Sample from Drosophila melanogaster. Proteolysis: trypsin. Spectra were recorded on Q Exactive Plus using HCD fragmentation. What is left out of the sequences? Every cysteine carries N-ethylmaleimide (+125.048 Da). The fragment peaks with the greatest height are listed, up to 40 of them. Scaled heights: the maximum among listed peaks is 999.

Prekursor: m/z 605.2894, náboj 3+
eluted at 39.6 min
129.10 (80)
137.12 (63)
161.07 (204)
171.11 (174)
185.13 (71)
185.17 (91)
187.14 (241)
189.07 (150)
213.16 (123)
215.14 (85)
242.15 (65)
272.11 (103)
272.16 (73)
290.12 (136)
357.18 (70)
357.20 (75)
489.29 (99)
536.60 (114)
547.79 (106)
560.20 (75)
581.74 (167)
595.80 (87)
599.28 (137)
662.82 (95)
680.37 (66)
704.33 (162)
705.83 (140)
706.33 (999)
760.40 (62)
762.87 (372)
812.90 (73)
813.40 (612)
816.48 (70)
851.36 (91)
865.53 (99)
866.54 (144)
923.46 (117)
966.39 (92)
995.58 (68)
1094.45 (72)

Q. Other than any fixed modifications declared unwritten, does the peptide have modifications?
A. Yes. Modification list: a heavy SILAC label on K10, a heavy SILAC label on K13 and a heavy SILAC label on R15.

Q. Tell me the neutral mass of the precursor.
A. The m/z less the proton mass (1.00728), all multiplied by 3, is 1812.846 Da.

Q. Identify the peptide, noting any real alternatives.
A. GMTISDDYDK(+8)TEK(+8)ER(+10)
Match confidence: 0.99
Other candidates: none found

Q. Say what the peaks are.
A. {"a2": 161.07, "y1": 185.13, "int(TI-CO)": 187.14, "b2": 189.07, "int(TI)": 215.14, "b3-H2O": 272.11, "b3": 290.12, "y8++": 547.79, "precursor-H2O+++": 599.28, "y10++": 662.82, "y5": 680.37, "y11++": 706.33, "y12++": 762.87, "y13++": 813.40, "y6": 816.48}

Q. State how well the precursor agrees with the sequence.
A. The error is +3.0 ppm relative to the theoretical m/z of 605.2876.

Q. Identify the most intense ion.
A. The peak at m/z 706.33 is the ion y11++, which here means the last 11 residues (SDDYDKTEKER), charge 2+.

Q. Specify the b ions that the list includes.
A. b2 and b3.